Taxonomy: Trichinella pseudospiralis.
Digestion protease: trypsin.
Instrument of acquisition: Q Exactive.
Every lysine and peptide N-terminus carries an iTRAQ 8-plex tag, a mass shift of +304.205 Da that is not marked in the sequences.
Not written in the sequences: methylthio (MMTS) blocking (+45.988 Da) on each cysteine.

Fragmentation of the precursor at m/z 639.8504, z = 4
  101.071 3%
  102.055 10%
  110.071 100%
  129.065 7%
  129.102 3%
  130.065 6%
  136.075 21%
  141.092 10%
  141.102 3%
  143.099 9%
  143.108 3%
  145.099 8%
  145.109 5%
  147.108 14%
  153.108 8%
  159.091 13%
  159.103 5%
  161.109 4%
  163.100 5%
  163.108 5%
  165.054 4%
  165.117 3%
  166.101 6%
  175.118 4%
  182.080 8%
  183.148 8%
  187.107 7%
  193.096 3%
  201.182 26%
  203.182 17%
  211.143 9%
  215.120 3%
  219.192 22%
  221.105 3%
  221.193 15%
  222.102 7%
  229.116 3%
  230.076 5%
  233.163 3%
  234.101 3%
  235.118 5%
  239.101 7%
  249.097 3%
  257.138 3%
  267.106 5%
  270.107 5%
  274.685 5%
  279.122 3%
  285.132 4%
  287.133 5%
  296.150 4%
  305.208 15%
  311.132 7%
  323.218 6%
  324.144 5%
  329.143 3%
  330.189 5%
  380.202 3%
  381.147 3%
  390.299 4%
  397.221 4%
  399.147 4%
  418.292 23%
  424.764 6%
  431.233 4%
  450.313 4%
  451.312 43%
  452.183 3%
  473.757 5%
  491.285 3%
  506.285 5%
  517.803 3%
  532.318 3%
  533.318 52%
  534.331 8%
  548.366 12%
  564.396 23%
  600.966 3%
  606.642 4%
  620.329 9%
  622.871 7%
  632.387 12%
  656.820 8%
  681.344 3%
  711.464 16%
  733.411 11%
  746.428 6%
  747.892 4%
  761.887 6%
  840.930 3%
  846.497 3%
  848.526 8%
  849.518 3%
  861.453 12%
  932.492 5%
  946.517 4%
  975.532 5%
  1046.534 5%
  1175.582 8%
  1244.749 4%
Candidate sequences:
* IDVNDANEHPLWHFLK | 0.99
Elemental formula: C104[13C]14H178N30[15N]2O31
Theoretical neutral mass: 2555.3746 Da
Precursor mass error: -0.8 ppm
Explained intensity: 53%
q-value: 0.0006
Fragment matches:
* 102.055 = immonium E
* 110.071 = immonium H
* 159.091 = immonium W
* 183.148 = PL-CO internal
* 211.143 = PL internal
* 230.076 = ND internal
* 235.118 = HP internal
* 249.097 = EH-H2O internal
* 257.138 = HF-CO internal
* 267.106 = EH internal
* 285.132 = HF internal
* 296.150 = WH-CO internal
* 305.208 = cleaved tag
* 324.144 = WH internal
* 329.143 = DVN internal
* 381.147 = NEH internal
* 390.299 = a1
* 397.221 = PLW internal
* 418.292 = b1
* 424.764 = y4++
* 451.312 = y1
* 452.183 = ANEH internal
* 517.803 = y5++
* 533.318 = b2
* 564.396 = y2
* 622.871 = y7++
* 632.387 = b3
* 656.820 = b9++
* 681.344 = PLWHF internal
* 711.464 = y3
* 746.428 = b4
* 761.887 = b11++
* 848.526 = y4
* 861.453 = b5
* 932.492 = b6
* 1046.534 = b7
* 1175.582 = b8